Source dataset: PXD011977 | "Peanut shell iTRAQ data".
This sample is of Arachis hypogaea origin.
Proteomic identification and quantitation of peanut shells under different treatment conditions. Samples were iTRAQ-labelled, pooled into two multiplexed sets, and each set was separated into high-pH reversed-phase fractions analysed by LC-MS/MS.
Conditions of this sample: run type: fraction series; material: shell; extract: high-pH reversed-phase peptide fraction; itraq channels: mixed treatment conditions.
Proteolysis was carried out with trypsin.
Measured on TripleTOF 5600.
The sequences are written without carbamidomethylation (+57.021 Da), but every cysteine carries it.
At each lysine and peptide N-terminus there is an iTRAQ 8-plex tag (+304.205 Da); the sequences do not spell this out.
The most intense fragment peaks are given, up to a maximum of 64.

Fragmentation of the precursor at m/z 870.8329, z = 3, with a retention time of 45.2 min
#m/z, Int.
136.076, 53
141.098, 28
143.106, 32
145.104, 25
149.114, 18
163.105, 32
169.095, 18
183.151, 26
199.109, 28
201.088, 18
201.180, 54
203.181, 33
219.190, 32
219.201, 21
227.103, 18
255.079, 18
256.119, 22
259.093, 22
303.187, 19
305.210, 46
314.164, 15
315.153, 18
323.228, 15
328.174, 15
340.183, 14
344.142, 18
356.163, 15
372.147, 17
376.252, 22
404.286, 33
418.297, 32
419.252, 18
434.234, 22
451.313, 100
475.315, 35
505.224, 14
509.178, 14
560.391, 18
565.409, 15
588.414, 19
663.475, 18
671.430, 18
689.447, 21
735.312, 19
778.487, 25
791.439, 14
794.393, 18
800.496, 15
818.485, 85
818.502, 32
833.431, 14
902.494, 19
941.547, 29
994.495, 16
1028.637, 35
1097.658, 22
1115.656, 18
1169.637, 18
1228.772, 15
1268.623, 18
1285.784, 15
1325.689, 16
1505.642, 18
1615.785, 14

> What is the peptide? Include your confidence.
LGITEPISLGGPTEYDVIK (0.99)

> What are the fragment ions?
[(451.313, "y1"), (663.475, "y3"), (778.487, "y4"), (941.547, "y5"), (418.297, "b1"), (475.315, "b2"), (588.414, "b3"), (689.447, "b4"), (818.485, "b5"), (1028.637, "b7"), (1115.656, "b8"), (1285.784, "b10"), (671.430, "b4-H2O"), (800.496, "b5-H2O"), (1097.658, "b8-H2O"), (340.183, "internal-EPI"), (136.076, "imm. Y"), (305.210, "tag ion")]

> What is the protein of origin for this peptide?
polynucleotide adenylyltransferase (Ahy_B03g062427, A0A444ZUC6), residues 17 to 35 (shared; other genes: 1).

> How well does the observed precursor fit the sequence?
Theoretical m/z = 870.8332, thus error = -0.3 ppm.

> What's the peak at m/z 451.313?
m/z 451.313, ion y1, the last residue (K), charge 1+.

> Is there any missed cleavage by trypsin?
The peptide contains none.